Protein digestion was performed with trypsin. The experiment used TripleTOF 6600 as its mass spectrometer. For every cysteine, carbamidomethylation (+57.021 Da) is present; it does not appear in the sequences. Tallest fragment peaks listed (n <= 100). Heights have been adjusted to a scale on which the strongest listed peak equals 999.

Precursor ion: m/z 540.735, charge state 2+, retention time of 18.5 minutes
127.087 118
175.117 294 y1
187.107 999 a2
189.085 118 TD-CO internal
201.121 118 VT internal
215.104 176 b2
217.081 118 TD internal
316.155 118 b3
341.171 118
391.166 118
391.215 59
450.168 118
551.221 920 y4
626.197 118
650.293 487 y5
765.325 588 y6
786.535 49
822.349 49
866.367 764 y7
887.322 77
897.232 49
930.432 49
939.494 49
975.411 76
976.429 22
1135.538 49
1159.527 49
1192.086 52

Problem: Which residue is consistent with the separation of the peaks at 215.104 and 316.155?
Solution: The peaks are 101.051 apart, matching threonine (T) with residue mass 101.048.

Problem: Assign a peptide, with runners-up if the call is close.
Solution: DVTDVTCDR [almost certain, 99%]

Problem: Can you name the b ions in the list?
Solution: b2 and b3.

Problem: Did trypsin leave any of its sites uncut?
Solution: No missed cleavages.

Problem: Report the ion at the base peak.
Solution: m/z 187.107: a2, the first 2 residues (DV), charge 1+, minus CO.